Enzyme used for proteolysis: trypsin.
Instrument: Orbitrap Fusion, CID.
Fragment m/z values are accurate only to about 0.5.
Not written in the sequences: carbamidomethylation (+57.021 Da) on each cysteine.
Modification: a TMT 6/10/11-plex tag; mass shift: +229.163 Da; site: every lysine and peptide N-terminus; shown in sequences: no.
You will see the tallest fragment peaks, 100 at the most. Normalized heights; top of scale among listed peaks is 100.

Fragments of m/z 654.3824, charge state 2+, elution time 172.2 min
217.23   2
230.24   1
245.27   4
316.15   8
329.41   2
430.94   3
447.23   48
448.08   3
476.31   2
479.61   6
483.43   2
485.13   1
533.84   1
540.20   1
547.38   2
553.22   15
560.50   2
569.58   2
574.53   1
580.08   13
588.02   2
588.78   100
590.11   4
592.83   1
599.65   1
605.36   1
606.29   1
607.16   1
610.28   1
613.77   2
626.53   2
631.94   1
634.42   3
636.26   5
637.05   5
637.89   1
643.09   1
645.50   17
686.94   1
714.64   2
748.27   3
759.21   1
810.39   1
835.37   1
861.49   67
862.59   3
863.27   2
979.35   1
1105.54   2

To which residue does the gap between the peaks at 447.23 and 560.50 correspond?
Observed difference: 113.27. Matching residue: leucine or isoleucine (L/I). Residue mass: 113.08.

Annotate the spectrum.
447.23 y4, 560.50 y5 +L, 634.42 b4, 748.27 b5 +N, 861.49 b6 +L, 1105.54 b8 +PF, 645.50 p-H2O++, 448.08 y4 iso1, 862.59 b6 iso1

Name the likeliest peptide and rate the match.
VFASNLPFAL
Confidence: high, 99%

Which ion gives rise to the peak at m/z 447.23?
mz=447.23; ion=y4; description=the last 4 residues (PFAL), charge 1+